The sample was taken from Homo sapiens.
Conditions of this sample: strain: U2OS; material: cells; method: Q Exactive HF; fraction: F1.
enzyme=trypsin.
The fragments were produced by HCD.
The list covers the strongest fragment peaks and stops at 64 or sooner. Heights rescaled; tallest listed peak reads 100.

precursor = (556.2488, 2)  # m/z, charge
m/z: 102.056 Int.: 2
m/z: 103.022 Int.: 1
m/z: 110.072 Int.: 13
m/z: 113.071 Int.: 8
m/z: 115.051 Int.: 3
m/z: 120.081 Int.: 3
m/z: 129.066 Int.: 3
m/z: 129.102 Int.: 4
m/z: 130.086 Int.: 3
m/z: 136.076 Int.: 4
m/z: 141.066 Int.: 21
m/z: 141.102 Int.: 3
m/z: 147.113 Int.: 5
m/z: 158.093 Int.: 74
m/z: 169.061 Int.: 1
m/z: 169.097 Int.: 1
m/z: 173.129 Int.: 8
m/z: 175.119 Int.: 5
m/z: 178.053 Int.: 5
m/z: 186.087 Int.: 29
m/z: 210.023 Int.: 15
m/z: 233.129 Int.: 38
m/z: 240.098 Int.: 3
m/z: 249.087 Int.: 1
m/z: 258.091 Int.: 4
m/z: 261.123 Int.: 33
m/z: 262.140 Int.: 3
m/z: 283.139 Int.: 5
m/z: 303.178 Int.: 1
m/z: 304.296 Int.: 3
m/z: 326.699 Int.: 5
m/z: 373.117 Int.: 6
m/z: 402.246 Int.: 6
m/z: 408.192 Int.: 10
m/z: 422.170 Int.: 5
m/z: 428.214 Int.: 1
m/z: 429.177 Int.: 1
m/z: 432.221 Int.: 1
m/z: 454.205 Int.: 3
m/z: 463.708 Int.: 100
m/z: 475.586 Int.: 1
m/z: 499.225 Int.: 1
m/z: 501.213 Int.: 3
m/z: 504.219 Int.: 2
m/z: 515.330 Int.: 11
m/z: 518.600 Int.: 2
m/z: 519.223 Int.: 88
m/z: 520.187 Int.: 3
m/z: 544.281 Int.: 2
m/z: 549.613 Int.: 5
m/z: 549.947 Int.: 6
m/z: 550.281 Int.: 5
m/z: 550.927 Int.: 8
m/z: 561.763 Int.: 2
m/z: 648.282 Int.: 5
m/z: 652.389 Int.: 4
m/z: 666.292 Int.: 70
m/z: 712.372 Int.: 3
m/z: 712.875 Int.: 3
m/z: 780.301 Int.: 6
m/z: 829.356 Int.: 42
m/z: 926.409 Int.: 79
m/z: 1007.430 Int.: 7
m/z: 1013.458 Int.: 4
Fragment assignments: imm F at 120.081 | y1-H2O at 129.102 | y1-NH3 at 130.086 | imm Y at 136.076 | int. AP-CO at 141.102 | y1 at 147.113 | a2 at 158.093 | b2-NH3 at 169.061 | int. AP at 169.097 | b2 at 186.087 | int. PY-CO at 233.129 | int. PC(cam) at 258.091 | int. PY at 261.123 | y2 at 262.140 | b3 at 283.139 | int. PC(cam)D at 373.117 | int. PYF at 408.192 | y3 at 422.170 | b4-NH3 at 429.177 | y7(2+) at 463.708 | y8(2+) at 499.225 | y4-H2O at 501.213 | y4 at 519.223 | int. FPC(cam)D at 520.187 | y5-H2O at 648.282 | y5 at 666.292 | int. PYFPC(cam)D at 780.301 | y6 at 829.356 | y7 at 926.409
First choice: NAPYFPC(cam)DK, probability 0.99
Molecular formula: C50H70N12O15S
Theoretical neutral mass: 1110.4804 Da
Error: +2.4 ppm
Share of listed intensity explained: 78%
Bonds covered: 8 of 8
Observed mass: 1110.483 Da
Order not shown by the fragments: none